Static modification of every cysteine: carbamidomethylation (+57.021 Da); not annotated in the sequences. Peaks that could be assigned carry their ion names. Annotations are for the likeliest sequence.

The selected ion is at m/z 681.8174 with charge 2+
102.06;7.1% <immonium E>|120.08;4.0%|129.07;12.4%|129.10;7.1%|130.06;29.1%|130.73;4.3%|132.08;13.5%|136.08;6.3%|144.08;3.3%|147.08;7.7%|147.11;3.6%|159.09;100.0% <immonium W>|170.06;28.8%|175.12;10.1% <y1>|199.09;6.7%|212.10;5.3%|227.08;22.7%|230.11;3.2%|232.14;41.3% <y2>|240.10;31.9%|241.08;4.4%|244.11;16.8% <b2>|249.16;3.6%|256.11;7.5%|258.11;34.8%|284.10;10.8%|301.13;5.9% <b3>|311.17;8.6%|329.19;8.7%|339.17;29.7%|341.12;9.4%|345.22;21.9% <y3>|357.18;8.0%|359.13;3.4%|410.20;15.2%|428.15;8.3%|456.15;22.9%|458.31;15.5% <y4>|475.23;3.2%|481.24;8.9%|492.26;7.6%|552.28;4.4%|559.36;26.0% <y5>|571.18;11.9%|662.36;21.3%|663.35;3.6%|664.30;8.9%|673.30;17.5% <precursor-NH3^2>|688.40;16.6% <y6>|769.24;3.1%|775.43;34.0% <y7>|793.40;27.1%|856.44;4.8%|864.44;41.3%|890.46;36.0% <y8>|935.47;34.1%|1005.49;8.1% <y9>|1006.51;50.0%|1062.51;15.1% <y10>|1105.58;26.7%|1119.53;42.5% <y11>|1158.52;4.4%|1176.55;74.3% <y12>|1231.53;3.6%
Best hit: WGGGDDSETLLGR
Confidence: 0.99
Close rivals: none
Chemical formula: C57H87N17O22
Theoretical neutral mass: 1361.6212 Da
Matched intensity: 44%
Bonds covered: 12 of 12
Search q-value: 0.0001
Protein's organism: Marchantia polymorpha
Observed mass: 1361.620 Da
Probably co-isolated: EQVAAAMGIYGPR [z=2] - b2 258.11, y3 329.19, b3 357.18, y4 492.26, y6 662.36, y7 793.40, y8 864.44, y9 935.47, y10 1006.51, y11 1105.58

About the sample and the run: Source organism: Marchantia polymorpha. Sample details: run type: fraction series; material: thallus with rhizoids; pooled conditions: Tak-1, Tak-2, Mpfer-1, Mpmri-1; extract: strong cation exchange fractionation; fraction: SCX fraction 7. The sample was digested using trypsin. Recorded with HCD fragmentation (instrument: Q Exactive Plus).